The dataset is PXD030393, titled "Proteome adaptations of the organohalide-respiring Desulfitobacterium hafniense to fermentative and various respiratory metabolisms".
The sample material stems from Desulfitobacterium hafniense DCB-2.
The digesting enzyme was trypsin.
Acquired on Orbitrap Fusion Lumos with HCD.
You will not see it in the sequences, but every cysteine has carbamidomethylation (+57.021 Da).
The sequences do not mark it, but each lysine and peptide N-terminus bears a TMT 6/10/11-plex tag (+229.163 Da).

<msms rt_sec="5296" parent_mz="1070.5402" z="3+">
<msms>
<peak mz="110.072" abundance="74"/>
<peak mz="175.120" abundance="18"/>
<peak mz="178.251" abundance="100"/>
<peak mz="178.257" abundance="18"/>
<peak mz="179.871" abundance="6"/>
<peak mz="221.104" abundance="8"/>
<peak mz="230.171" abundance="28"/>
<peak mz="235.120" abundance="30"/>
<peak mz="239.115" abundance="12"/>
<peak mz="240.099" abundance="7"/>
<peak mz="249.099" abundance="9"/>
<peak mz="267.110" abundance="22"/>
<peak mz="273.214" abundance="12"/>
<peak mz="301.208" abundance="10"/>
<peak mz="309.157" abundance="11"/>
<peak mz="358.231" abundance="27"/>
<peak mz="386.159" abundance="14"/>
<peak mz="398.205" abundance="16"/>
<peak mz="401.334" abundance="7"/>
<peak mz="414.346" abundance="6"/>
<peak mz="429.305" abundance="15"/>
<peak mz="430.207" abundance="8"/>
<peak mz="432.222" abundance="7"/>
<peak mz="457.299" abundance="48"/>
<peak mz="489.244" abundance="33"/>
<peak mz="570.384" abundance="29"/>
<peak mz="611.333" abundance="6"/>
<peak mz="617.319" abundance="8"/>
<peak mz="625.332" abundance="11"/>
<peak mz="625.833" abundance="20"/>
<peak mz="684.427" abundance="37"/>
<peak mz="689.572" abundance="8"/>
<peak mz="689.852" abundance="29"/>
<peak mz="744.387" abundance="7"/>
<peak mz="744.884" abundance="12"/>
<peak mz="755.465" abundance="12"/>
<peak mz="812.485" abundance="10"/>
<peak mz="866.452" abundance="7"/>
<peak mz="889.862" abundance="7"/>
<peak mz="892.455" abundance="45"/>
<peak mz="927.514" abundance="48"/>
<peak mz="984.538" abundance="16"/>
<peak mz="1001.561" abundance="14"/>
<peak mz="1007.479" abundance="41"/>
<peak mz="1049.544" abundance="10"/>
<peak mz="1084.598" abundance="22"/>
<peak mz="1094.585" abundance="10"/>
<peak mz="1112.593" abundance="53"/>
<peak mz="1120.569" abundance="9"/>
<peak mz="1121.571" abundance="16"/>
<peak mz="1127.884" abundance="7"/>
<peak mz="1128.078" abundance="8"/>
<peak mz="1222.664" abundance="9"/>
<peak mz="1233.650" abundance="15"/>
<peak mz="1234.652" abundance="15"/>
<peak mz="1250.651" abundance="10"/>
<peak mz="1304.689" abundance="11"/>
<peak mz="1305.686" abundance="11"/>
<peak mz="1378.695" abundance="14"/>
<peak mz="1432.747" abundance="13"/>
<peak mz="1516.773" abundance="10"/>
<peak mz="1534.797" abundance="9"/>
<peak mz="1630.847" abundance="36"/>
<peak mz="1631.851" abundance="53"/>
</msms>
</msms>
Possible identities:
* AGVINAGDGQHEHPTQALLDLYTM[Oxidation]QER: 0.99
Chemical formula: C134[13C]4H218N39[15N]O46S | Calculated mass: 3208.5774 Da | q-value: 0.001 | Organism: Desulfitobacterium hafniense | Measured neutral mass: 3208.599 Da
Explained peaks: 110.072 [H immonium] | 175.120 [y1] | 230.171 [tag ion] | 273.214 [a1] | 301.208 [b1] | 358.231 [b2] | 398.205 [internal PTQA] | 429.305 [a3] | 432.222 [y3] | 457.299 [b3] | 570.384 [b4] | 625.332 [b11++] | 684.427 [b5] | 689.852 [b12++] | 755.465 [b6] | 812.485 [b7] | 892.455 [y7-CH4SO] | 927.514 [b8] | 984.538 [b9] | 1007.479 [y8-CH4SO] | 1084.598 [a10] | 1094.585 [b10-H2O] | 1112.593 [b10] | 1120.569 [y9-CH4SO] | 1233.650 [y10-CH4SO] | 1234.652 [y10-CH4SO isotope] | 1304.689 [y11-CH4SO] | 1305.686 [y11-CH4SO isotope] | 1378.695 [b12] | 1432.747 [y12-CH4SO] | 1630.847 [y14-CH4SO] | 1631.851 [y14-CH4SO isotope]